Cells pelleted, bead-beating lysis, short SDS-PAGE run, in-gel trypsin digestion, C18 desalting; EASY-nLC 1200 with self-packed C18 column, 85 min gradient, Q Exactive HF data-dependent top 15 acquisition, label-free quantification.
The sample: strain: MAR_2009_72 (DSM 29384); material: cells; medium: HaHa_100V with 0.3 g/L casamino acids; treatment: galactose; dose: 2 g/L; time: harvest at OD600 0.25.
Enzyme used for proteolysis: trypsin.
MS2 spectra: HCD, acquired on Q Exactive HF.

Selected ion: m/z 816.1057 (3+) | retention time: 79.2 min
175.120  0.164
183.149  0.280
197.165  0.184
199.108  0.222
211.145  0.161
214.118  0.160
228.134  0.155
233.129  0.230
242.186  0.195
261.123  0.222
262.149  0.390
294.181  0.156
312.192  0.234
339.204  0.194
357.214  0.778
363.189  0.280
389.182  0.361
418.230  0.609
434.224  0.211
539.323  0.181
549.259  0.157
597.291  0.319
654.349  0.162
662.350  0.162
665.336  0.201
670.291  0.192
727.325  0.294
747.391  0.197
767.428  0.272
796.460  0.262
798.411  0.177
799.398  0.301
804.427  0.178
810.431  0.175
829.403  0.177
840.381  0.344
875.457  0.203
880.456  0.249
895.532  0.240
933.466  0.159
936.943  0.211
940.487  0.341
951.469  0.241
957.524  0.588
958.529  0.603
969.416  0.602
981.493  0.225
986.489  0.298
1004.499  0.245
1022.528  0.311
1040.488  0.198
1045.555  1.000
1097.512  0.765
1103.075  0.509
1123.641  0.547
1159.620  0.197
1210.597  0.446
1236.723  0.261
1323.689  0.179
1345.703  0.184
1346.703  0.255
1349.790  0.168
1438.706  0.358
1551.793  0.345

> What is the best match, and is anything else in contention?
{"KIDPITQVLDIIKENEYATDK": "99%"}

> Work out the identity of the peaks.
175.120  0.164 ?
183.149  0.280 int(PI-CO)
197.165  0.184 ?
199.108  0.222 ?
211.145  0.161 int(PI)
214.118  0.160 ?
228.134  0.155 int(QV)
233.129  0.230 ?
242.186  0.195 b2+
261.123  0.222 ?
262.149  0.390 ?
294.181  0.156 int(PIT-H2O)
312.192  0.234 int(PIT)
339.204  0.194 b3-H2O+
357.214  0.778 b3+
363.189  0.280 y3+
389.182  0.361 ?
418.230  0.609 ?
434.224  0.211 y4+
539.323  0.181 int(PITQV)
549.259  0.157 y9++
597.291  0.319 y5+
654.349  0.162 ?
662.350  0.162 y11++
665.336  0.201 ?
670.291  0.192 ?
727.325  0.294 ?
747.391  0.197 ?
767.428  0.272 ?
796.460  0.262 b7+
798.411  0.177 ?
799.398  0.301 ?
804.427  0.178 ?
810.431  0.175 parent-NH3+++
829.403  0.177 ?
840.381  0.344 y7+
875.457  0.203 ?
880.456  0.249 ?
895.532  0.240 b8+
933.466  0.159 ?
936.943  0.211 ?
940.487  0.341 y16++
951.469  0.241 ?
957.524  0.588 ?
958.529  0.603 ?
969.416  0.602 y8+
981.493  0.225 ?
986.489  0.298 ?
1004.499  0.245 ?
1022.528  0.311 ?
1040.488  0.198 ?
1045.555  1.000 y18++
1097.512  0.765 y9+
1103.075  0.509 y19++
1123.641  0.547 b10+
1159.620  0.197 y20++
1210.597  0.446 y10+
1236.723  0.261 b11+
1323.689  0.179 y11+
1345.703  0.184 ?
1346.703  0.255 ?
1349.790  0.168 b12+
1438.706  0.358 y12+
1551.793  0.345 y13+

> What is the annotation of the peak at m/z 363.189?
m/z 363.189 is assigned as y3+, that is, the last 3 residues (TDK), charge 1+.

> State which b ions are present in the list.
b2, b3, b7, b8, b10, b11 and b12.